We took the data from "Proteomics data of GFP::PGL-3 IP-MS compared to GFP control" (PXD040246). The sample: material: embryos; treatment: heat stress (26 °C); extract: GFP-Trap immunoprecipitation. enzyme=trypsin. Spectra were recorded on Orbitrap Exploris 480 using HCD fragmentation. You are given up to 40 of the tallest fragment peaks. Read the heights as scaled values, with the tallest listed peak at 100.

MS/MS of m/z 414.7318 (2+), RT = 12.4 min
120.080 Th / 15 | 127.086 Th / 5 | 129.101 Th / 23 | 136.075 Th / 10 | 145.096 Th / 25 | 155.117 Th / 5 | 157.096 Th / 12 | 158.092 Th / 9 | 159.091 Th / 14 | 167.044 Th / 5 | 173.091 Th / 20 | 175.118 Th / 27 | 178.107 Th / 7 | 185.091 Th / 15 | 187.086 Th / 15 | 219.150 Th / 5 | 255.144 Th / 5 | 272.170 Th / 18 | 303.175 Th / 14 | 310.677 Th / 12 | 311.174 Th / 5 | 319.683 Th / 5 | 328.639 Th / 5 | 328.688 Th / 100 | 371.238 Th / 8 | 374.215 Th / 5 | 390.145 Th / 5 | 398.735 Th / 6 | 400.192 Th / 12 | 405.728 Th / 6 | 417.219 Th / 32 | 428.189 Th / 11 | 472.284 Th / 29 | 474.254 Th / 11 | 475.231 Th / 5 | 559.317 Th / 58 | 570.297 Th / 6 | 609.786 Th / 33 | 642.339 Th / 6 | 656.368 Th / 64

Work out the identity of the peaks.
175.118 (y1 +R), 272.170 (y2 +P), 371.238 (y3 +V), 472.284 (y4 +T), 559.317 (y5 +S), 656.368 (y6 +P), 328.688 (y6++), 173.091 (b2 +AT), 158.092 (y1-NH3), 255.144 (y2-NH3), 319.683 (y6-H2O++), 145.096 (a2), 405.728 (precursor-H2O++), 157.096 (int PS-CO), 185.091 (int PS)

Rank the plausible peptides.
ATPSTVPR
Confidence in the match: secure

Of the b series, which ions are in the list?
b2.

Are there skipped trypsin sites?
The peptide contains none.